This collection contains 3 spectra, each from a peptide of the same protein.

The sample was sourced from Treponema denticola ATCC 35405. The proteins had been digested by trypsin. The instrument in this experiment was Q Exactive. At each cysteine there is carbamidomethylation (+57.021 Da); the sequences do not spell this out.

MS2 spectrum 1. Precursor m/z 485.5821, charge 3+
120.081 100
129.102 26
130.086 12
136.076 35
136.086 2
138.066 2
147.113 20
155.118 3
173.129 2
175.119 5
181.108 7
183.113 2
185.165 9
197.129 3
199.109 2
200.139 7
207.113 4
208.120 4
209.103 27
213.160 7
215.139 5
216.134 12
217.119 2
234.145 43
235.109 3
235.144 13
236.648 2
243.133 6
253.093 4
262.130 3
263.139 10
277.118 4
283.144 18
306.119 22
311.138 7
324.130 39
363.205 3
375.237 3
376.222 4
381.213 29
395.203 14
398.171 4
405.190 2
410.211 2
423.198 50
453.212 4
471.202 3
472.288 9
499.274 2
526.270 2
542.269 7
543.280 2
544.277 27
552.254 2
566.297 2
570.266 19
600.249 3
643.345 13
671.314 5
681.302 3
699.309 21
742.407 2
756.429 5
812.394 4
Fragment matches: 120.081 F immonium, 129.102 y1-18, 130.086 y1-17, 136.076 Y immonium, 147.113 y1, 181.108 a2, 185.165 int(LV-28), 207.113 int(FS-28), 209.103 b2, 213.160 int(LV), 215.139 int(EL-28), 216.134 y2-18, 217.119 y2-17, 234.145 y2, 235.109 int(FS), 235.144 int(VY-28), 243.133 int(EL), 263.139 int(VY), 277.118 int(FE), 283.144 int(YF-28), 306.119 b3-18, 311.138 int(YF), 324.130 b3, 363.205 y3-18, 376.222 int(LVY), 381.213 y3, 395.203 a4, 398.171 int(YFS), 405.190 b4-18, 423.198 b4, 526.270 y4-18, 542.269 a5, 544.277 y4, 552.254 b5-18, 570.266 b5, 643.345 y5, 671.314 a6, 681.302 b6-18, 699.309 b6, 756.429 y6, 812.394 b7
Match: HADVFELVYFSK
Confidence: 0.99
Also possible: none found

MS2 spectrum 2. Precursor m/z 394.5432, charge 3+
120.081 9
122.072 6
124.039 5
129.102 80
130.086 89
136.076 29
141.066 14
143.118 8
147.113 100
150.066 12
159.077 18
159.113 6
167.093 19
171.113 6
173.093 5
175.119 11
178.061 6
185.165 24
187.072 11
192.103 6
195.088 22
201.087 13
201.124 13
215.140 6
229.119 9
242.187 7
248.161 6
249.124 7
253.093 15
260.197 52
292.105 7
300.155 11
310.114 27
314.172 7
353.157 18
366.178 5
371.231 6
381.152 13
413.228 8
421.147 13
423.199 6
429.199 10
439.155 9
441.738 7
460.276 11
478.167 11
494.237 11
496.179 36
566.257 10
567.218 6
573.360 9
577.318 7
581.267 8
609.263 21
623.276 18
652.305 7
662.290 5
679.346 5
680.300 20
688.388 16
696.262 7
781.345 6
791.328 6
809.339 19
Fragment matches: 129.102 y1-18, 130.086 y1-17, 143.118 a2, 147.113 y1, 171.113 b2, 242.187 y2-18, 260.197 y2, 300.155 b3, 310.114 int(GHD), 314.172 int(IAE), 366.178 int(HDI), 371.231 y3-18, 381.152 int(GEGH), 413.228 y7^2+, 423.199 int(GHDI), 429.199 int(DIAE), 439.155 int(EGHD), 441.738 y8^2+, 460.276 y4, 494.237 b5, 573.360 y5, 581.267 a6, 609.263 b6, 688.388 y6
Match: LGEGHDIAEIK
Confidence: 0.99
Also possible: none found

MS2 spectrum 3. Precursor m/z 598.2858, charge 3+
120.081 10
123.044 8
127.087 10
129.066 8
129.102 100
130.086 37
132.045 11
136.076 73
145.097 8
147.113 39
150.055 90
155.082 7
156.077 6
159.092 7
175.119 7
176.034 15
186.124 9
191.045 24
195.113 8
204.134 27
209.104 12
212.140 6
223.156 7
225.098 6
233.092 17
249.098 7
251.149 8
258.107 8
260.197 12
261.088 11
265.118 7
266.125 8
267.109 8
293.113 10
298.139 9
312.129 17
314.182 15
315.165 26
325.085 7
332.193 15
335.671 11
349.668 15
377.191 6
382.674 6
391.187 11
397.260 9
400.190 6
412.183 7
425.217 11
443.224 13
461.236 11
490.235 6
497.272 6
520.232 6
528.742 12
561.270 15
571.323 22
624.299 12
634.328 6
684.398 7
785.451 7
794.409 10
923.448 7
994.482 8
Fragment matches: 129.102 y1-18, 130.086 y1-17, 136.076 Y immonium, 147.113 y1, 186.124 y2-18, 204.134 y2, 212.140 b2-64, 258.107 int(AEG), 314.182 y3-18, 315.165 y3-17, 332.193 y3, 349.668 b6^2+, 391.187 b7-18^2+, 400.190 b7^2+, 443.224 y4-18, 461.236 y4, 490.235 b4, 497.272 b5-64, 520.232 b10-17^2+, 528.742 b10^2+, 561.270 b5, 624.299 y5, 634.328 b6-64, 794.409 y7, 923.448 y8, 994.482 y9
Match: KM(ox)VDAHTAEGLYEQGK
Confidence: 0.90
Also possible: none found

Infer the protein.
Glycine reductase complex protein GrdC (grdC, Q73R51).

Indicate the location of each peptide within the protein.
HADVFELVYFSK (106-117), LGEGHDIAEIK (140-150), KMVDAHTAEGLYEQGK (151-166).

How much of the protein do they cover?
Coverage 8% (39/512 residues).